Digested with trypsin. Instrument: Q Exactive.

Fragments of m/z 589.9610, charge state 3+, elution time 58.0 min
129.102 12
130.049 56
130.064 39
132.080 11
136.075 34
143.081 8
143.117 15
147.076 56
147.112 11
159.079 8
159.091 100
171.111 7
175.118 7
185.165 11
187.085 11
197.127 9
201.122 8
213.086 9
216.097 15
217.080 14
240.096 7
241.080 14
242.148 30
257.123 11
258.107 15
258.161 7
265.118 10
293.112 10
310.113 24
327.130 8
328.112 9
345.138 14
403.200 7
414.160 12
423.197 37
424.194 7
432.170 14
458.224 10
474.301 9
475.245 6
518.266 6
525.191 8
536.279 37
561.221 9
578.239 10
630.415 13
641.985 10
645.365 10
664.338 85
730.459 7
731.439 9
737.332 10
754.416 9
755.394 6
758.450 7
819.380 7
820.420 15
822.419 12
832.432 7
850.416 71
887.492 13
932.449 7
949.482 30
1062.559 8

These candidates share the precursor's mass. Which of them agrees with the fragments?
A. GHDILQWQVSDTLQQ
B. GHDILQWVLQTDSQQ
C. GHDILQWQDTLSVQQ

B, sequence GHDILQWVLQTDSQQ.

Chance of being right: 0.99
Fragment assignments: y1-NH3+ at 130.049, y1+ at 147.076, immonium W at 159.091, internal-SQ at 216.097, internal-TD at 217.080, internal-LQ at 242.148, y2-H2O+ at 257.123, y2-NH3+ at 258.107, b3+ at 310.113, y3-NH3+ at 345.138, b4+ at 423.197, internal-QTDS at 432.170, internal-LQTD at 458.224, b8++ at 475.245, b5-H2O+ at 518.266, b5+ at 536.279, y5+ at 578.239, b6+ at 664.338, y7+ at 819.380, a7+ at 822.419, b7+ at 850.416, b8-NH3+ at 932.449, b8+ at 949.482, b9+ at 1062.559